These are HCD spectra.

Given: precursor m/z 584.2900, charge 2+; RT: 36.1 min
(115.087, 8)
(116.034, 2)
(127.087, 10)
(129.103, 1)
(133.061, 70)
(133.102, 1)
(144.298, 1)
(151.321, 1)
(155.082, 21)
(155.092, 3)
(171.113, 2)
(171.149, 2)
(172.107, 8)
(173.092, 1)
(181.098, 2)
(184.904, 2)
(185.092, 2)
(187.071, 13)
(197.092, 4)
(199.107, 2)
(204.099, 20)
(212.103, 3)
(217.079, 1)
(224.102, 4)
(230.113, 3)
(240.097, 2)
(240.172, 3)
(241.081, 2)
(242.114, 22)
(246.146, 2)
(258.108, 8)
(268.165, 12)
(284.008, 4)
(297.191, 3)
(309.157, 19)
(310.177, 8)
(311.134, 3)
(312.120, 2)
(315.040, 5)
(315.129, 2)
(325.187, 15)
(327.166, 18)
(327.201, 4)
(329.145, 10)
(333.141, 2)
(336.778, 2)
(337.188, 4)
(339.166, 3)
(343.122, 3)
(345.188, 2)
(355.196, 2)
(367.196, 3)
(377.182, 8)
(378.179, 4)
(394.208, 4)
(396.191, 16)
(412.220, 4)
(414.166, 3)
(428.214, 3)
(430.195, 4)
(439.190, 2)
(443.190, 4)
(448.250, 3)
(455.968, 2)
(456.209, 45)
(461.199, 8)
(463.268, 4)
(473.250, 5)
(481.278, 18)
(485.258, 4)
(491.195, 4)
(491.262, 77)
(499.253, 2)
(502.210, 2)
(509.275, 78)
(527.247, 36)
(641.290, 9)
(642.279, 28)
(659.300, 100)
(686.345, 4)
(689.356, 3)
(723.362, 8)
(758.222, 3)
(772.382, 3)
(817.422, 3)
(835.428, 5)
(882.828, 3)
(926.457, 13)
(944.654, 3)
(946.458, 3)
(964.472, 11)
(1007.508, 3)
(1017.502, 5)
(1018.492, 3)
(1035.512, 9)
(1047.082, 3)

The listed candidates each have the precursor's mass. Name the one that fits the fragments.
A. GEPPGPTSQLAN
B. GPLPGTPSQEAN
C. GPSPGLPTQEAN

The answer is C.

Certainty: secure, 99%
Interpreted peaks: 116.034: y1-NH3 | 127.087: a2 | 133.061: y1 | 155.082: b2 | 171.113: int. GL | 181.098: int. PT-H2O | 185.092: int. PS | 187.071: y2-NH3 | 199.107: int. PT | 204.099: y2 | 212.103: int. TQ-H2O | 224.102: b3-H2O | 230.113: int. TQ | 240.097: int. QE-H2O | 242.114: b3 | 258.108: int. QE | 268.165: int. PGL | 309.157: int. PTQ-H2O | 311.134: int. QEA-H2O | 315.129: y3-H2O | 327.166: int. PTQ | 329.145: int. QEA | 333.141: y3 | 339.166: b4 | 355.196: int. SPGL | 378.179: b5-H2O | 396.191: b5 | 430.195: int. TQEA | 443.190: y4-H2O | 456.209: int. PTQE | 461.199: y4 | 481.278: a6 | 491.262: b6-H2O | 509.275: b6 | 527.247: int. PTQEA | 641.290: y6-H2O | 642.279: y6-NH3 | 659.300: y6 | 689.356: b8-H2O | 772.382: y7 | 817.422: b9-H2O | 835.428: b9 | 926.457: y9 | 946.458: b10-H2O | 964.472: b10 | 1017.502: b11-H2O | 1018.492: b11-NH3 | 1035.512: b11